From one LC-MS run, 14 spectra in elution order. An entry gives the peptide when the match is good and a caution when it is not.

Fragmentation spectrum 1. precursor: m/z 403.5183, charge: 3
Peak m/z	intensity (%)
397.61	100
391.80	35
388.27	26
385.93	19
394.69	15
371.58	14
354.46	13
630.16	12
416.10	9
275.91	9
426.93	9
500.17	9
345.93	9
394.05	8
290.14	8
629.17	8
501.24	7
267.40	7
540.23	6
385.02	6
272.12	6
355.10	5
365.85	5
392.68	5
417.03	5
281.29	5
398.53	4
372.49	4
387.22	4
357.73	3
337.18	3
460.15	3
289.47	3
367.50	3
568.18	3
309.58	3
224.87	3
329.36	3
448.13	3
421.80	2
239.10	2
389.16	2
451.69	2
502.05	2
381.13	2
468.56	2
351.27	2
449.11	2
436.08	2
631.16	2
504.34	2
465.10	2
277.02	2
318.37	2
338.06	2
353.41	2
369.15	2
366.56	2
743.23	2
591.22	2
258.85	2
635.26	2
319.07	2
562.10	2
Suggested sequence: QC[Carbamidomethyl]SAMPMLNR selected as M+1
Reliability: 95%
Modifications: carbamidomethylation on C2 | Theoretical neutral mass: 1206.5308 Da | Backbone bonds with an ion: 1 of 9
Assignments:
394.69  b7-H2O^2
397.61  precursor-H2O^3
630.16  y5
631.16  y5 iso1

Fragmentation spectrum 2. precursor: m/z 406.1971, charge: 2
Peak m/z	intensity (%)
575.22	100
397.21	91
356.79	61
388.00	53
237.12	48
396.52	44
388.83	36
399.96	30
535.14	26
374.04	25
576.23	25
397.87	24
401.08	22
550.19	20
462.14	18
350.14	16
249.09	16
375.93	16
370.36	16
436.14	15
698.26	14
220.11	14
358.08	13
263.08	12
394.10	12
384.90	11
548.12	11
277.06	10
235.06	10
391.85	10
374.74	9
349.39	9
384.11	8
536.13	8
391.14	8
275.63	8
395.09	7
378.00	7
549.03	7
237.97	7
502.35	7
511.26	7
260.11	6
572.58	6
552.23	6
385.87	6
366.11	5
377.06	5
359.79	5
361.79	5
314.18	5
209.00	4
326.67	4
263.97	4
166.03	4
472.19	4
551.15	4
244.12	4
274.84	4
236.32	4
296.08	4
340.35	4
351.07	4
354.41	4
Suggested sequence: M[Dioxidation]LVSSDK
Reliability: 40%
Next best: something unlisted - 60%
Assignments:
244.12  y2-H2O
249.09  a2
277.06  b2
358.08  b3-H2O
375.93  b3
377.06  b3 iso1
397.21  precursor-H2O^2
436.14  y4
535.14  y5
536.13  y5 iso1
550.19  b5
551.15  b5 iso1

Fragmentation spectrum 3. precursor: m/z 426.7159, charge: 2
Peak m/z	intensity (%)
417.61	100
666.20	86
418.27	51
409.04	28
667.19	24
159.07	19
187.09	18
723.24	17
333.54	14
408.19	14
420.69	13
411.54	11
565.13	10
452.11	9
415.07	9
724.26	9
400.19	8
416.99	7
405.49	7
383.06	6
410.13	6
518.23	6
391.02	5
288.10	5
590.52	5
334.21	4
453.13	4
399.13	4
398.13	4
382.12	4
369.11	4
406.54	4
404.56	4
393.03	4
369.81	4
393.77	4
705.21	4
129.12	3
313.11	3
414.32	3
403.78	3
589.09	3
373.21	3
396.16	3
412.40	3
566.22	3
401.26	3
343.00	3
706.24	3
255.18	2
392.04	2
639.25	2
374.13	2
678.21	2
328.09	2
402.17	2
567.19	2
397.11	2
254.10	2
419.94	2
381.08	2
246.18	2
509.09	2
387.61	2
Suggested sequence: SVTGM[Dioxidation]VAR
Reliability: 90%
Modifications: dioxidation on M5 | Theoretical neutral mass: 851.4171 Da | Backbone bonds with an ion: 4 of 7
Assignments:
159.07  a2
187.09  b2
246.18  y2
288.10  b3
333.54  y6^2
417.61  precursor-H2O^2
565.13  y5
566.22  y5 iso1
666.20  y6
667.19  y6 iso1
678.21  b7

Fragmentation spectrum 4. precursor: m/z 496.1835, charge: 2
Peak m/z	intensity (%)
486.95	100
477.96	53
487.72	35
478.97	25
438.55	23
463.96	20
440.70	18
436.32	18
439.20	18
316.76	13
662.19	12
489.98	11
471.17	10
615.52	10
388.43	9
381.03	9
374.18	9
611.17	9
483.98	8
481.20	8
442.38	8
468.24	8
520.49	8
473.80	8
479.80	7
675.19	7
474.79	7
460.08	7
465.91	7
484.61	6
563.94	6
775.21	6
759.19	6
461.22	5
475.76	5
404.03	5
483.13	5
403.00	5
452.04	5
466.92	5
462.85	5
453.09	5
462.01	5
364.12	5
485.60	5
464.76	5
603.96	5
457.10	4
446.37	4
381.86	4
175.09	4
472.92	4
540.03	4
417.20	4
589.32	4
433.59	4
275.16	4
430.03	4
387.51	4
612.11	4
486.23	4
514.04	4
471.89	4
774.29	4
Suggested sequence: C[Carbamidomethyl]GM[Dioxidation]FSSDR
Reliability: 55%
Next best: something unlisted - 45%
Assignments:
175.09  y1
381.03  b3
463.96  y4
486.95  precursor-H2O^2
611.17  y5
612.11  y5 iso1
774.29  y6

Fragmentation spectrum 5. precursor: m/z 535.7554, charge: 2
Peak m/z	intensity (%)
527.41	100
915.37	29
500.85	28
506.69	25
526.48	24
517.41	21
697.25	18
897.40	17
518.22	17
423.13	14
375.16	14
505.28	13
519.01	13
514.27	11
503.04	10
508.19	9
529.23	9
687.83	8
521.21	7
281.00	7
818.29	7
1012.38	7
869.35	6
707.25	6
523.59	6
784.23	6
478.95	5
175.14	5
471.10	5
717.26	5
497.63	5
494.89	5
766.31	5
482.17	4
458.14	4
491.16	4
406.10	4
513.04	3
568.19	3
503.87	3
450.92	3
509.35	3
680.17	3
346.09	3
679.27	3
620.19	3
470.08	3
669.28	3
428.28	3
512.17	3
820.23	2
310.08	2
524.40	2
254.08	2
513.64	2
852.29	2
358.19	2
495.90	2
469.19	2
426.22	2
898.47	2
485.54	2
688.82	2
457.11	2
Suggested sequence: no reliable match

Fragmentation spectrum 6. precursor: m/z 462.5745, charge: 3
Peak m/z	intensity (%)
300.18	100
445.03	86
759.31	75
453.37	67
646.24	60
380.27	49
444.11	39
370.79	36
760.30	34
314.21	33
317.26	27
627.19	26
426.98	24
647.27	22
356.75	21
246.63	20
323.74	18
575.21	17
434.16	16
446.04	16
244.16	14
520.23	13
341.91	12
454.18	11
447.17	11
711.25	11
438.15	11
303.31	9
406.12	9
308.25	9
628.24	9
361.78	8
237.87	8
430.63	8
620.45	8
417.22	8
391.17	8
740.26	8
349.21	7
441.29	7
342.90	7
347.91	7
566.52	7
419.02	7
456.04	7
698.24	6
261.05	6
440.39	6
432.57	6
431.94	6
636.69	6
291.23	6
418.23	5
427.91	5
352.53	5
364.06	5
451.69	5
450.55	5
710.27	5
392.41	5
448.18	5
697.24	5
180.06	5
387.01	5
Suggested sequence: IH[Oxidation]C[Carbamidomethyl]SILAEDAIK
Reliability: 75%
Next best: something unlisted - 25%
Assignments:
314.21  b5^2
323.74  y6^2
361.78  b6-H2O^2
370.79  b6^2
380.27  y7^2
406.12  b7^2
426.98  b3
427.91  b3 iso1
575.21  y5
620.45  b11^2
627.19  b5
628.24  b5 iso1
636.69  y11^2
646.24  y6
647.27  y6 iso1
740.26  b6
759.31  y7
760.30  y7 iso1

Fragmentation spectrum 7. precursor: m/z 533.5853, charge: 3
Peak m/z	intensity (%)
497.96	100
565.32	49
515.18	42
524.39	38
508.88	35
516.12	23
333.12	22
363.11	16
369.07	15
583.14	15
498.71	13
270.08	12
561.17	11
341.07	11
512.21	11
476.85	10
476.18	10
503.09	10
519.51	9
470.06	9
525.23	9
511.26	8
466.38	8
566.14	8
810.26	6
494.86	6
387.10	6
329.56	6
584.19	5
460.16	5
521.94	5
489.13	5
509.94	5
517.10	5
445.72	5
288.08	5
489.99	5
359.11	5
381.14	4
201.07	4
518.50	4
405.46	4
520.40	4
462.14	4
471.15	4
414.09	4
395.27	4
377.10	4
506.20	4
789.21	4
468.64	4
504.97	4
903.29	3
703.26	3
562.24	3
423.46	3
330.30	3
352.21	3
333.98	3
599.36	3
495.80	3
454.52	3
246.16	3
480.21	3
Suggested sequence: KDAM[Oxidation]VPMGGLLC[Carbamidomethyl]M[Dioxidation]K
Reliability: 70%
Next best: something unlisted - 30%
Assignments:
395.27  b7^2
462.14  b4
470.06  y3
508.88  b10^2
519.51  y9^2
561.17  b5
562.24  b5 iso1
565.32  b11^2
583.14  y4
584.19  y4 iso1
789.21  b7
810.26  y7
903.29  b9

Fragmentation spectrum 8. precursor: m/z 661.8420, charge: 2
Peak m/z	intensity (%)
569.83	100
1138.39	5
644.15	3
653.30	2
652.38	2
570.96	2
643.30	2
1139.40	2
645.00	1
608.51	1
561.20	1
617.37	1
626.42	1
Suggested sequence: AIPNYNVM[Dioxidation]GLAK
Reliability: 35%
Next best: something unlisted - 65%
Assignments:
569.83  y10^2
1138.39  y10
1139.40  y10 iso1

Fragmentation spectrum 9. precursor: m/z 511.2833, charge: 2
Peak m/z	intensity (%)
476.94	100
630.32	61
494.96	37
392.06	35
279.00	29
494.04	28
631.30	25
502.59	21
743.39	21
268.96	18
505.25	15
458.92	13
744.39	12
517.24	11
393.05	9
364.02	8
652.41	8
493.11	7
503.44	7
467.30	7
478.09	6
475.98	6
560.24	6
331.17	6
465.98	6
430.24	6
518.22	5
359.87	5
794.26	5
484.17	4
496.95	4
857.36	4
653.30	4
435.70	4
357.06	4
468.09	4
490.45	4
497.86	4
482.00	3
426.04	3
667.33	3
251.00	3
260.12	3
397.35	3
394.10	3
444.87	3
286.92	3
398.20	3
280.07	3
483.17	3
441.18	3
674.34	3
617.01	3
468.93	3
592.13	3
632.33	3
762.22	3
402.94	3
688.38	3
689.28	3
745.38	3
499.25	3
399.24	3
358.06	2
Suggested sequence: M[Dioxidation]DIISVALK
Reliability: 90%
Modifications: dioxidation on M1 | Theoretical neutral mass: 1020.5525 Da | Backbone bonds with an ion: 6 of 8
Assignments:
251.00  a2
260.12  y2
279.00  b2
331.17  y3
364.02  a3
392.06  b3
393.05  b3 iso1
430.24  y4
499.25  y5-H2O
505.25  b4
517.24  y5
592.13  b5
630.32  y6
631.30  y6 iso1
743.39  y7
744.39  y7 iso1
762.22  b7
857.36  b8-H2O

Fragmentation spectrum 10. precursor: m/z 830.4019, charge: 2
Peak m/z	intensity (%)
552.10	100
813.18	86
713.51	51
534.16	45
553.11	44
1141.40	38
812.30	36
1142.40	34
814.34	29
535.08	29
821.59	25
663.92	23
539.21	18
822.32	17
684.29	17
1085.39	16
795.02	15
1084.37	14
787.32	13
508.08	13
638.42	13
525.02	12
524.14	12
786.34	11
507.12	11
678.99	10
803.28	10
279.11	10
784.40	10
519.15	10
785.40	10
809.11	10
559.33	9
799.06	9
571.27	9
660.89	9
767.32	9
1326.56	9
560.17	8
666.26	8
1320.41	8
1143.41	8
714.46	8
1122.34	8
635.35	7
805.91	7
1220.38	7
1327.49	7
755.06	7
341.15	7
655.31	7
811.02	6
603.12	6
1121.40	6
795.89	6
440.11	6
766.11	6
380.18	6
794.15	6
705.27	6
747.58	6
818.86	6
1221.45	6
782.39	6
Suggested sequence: YAVGQGPM[Oxidation]W[Oxidation]VVVNAH
Reliability: 70%
Next best: something unlisted - 30%
Assignments:
341.15  y3
440.11  y4
519.15  b5
539.21  y5
559.33  b6-NH3
571.27  y10^2
635.35  y11^2
638.42  y6
655.31  b7-H2O
663.92  y12^2
713.51  y13^2
803.28  b8-NH3
821.59  precursor-H2O^2
1084.37  y9
1121.40  b10
1141.40  y10
1142.40  y10 iso1
1220.38  b11
1221.45  b11 iso1
1326.56  y12
1327.49  y12 iso1

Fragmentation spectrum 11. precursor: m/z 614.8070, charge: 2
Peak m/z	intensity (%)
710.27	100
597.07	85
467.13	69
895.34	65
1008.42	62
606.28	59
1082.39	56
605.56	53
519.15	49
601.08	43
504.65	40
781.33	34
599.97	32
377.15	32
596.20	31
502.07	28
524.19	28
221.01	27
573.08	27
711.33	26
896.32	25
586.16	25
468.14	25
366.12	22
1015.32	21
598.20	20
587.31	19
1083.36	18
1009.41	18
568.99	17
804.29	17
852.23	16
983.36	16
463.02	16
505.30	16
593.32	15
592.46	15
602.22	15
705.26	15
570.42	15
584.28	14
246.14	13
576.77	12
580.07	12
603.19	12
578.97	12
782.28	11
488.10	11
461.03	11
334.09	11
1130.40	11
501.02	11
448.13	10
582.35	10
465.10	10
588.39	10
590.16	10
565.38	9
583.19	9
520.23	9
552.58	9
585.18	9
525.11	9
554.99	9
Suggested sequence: GM[Dioxidation]INAVSFMVK
Reliability: 85%
Next best: something unlisted - 15%
Modifications: dioxidation on M2 | Theoretical neutral mass: 1227.5992 Da | Backbone bonds with an ion: 8 of 10
Assignments:
221.01  b2
246.14  y2
334.09  b3
377.15  y3
448.13  b4
502.07  b5-NH3
504.65  y9^2
519.15  b5
520.23  b5 iso1
524.19  y4
525.11  y4 iso1
605.56  precursor-H2O^2
705.26  b7
710.27  y6
711.33  y6 iso1
781.33  y7
782.28  y7 iso1
852.23  b8
895.34  y8
896.32  y8 iso1
983.36  b9
1008.42  y9
1009.41  y9 iso1
1082.39  b10
1083.36  b10 iso1

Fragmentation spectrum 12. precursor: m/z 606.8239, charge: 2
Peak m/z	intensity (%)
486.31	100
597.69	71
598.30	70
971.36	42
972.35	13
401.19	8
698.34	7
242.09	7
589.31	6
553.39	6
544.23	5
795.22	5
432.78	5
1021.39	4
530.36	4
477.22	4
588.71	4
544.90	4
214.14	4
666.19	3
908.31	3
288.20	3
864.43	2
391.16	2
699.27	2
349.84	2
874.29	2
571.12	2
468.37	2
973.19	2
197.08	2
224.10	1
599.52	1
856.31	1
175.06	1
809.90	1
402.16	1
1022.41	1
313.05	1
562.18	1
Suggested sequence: QLP[Oxidation]C[Carbamidomethyl]PAELLR
Reliability: 60%
Next best: QLPC[Carbamidomethyl]P[Oxidation]AELLR - 15%; something unlisted - 25%
Positional isomers that this scan does not fully resolve.
Assignments for the leading candidate:
175.06  y1
214.14  a2
224.10  b2-H2O
242.09  b2
288.20  y2
401.19  y3
402.16  y3 iso1
477.22  y8-H2O^2
486.31  y8^2
530.36  y4
597.69  precursor-H2O^2
666.19  b6-NH3
698.34  y6
699.27  y6 iso1
795.22  b7-NH3
908.31  b8-NH3
971.36  y8
972.35  y8 iso1
1021.39  b9-NH3
1022.41  b9-NH3 iso1

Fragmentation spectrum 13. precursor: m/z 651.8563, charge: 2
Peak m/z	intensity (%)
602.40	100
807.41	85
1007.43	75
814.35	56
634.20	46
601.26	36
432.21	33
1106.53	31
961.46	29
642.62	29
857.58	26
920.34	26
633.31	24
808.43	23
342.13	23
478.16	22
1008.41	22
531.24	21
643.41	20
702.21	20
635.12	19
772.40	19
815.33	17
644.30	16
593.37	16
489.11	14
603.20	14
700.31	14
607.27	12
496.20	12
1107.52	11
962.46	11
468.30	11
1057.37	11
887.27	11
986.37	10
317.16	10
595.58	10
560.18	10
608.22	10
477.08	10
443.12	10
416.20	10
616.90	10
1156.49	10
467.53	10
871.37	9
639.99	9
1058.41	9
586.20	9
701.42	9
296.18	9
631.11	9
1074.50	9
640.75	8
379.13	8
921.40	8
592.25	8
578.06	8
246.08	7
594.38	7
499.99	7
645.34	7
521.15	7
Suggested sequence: [Delta:H(2)C(2)]-SDLFNVNAGIVK
Reliability: 85%
Next best: something unlisted - 15%
Modifications: an acetaldehyde adduct on the N-terminus | Theoretical neutral mass: 1301.6980 Da | Backbone bonds with an ion: 8 of 11
Assignments:
246.08  y2
342.13  b3 or y3-NH3
416.20  y4
489.11  b4
586.20  b5-NH3
601.26  y6
603.20  b5
642.62  precursor-H2O^2
700.31  y7
702.21  b6
814.35  y8
815.33  y8 iso1
887.27  b8
961.46  y9
962.46  y9 iso1
1057.37  b10
1058.41  b10 iso1
1074.50  y10
1156.49  b11

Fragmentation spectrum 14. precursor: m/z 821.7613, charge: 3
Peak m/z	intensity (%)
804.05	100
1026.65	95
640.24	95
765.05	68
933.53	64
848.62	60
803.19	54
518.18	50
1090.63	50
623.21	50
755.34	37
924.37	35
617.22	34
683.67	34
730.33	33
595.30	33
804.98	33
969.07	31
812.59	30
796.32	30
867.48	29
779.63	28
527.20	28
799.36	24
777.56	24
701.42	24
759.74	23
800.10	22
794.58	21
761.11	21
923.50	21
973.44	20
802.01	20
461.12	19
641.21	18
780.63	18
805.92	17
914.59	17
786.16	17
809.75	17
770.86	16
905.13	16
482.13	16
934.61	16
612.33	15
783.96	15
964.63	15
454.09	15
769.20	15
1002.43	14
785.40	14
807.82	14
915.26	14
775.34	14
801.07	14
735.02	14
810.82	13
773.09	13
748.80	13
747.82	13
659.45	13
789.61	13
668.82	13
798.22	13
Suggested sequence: VALQDAGLSVSDIDDVILVGGQTR + a sodium ion in place of a proton (+21.982 Da) (site open)
Reliability: 90%
Assignments:
461.12  y4
518.18  y5
527.20  b5
617.22  y6
730.33  y7
755.34  y14^2
848.62  y16^2
867.48  b17^2
905.13  y17^2
933.53  y18^2
969.07  y19^2
973.44  b19^2
1026.65  y20^2
1090.63  y21^2

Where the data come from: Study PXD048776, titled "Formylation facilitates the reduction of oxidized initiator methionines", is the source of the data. Derived from Escherichia coli. Recorded for this sample: method: C18 nanoLC, Orbitrap Fusion Lumos, positive mode, DDA CID. Protein digestion was performed with trypsin. Fragmentation was done with CID. The fragment scans are low resolution (about ±0.5 m/z).